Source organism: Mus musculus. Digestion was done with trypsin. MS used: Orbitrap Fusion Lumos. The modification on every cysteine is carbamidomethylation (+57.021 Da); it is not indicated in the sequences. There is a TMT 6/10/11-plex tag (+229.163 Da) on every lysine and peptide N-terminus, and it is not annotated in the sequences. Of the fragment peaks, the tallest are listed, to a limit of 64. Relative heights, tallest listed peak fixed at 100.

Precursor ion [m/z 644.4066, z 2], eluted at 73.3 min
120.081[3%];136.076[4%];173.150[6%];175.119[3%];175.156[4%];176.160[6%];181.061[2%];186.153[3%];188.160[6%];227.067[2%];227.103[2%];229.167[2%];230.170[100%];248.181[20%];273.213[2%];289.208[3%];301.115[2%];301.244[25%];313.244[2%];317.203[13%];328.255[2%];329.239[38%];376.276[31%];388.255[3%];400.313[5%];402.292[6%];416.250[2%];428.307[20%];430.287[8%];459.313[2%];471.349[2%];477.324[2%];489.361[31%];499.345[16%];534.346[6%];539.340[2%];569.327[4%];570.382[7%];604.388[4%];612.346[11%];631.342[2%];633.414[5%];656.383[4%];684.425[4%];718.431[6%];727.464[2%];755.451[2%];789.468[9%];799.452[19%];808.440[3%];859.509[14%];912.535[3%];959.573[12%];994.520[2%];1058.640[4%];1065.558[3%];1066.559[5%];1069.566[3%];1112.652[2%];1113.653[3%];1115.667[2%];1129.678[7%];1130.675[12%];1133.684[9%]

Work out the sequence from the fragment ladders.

A precursor at m/z 644.4066 with charge 2+ means a neutral mass of 1286.799 Da.

y fragments, read from the C-terminus, starting with one water and one proton (19.018):
y1 376.276: +357.258 = K(+229.16)
y2 489.361: +113.085 = L/I
y3 604.388: +115.027 = D
y4 718.431: +114.043 = N
y5 789.468: +71.037 = A
y7 959.573: +170.105 = a gap that may be A + V, or G + L/I (this step gives no order)
From the last y ion to the whole peptide (MH+): 328.23 = V with the terminal +229.16

Reading from the N-terminal end, the b series starts at a proton (1.007):
b1 329.239: +328.232 = V with the terminal +229.16
b2 428.307: +99.068 = V
b3 499.345: +71.038 = A
b4 570.382: +71.037 = A
b5 684.425: +114.043 = N
b6 799.452: +115.027 = D
b7 912.535: +113.083 = L/I
Gap from the last b ion to MH+ - H2O: 357.26 = K(+229.16)

matched_peptide = VVAANDLK; calculated_mass = 1286.796 Da. Caveat: nothing in these steps tells L from I.

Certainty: 0.99
Interpreted peaks:
tag ion	230.17
int AND	301.12
a1	301.24
b1	329.24
y1	376.28
a2	400.31
b2	428.31
a3	471.35
y2	489.36
b3	499.35
b4	570.38
y3	604.39
b5	684.43
y4	718.43
y5	789.47
b6	799.45
b7	912.54
y7	959.57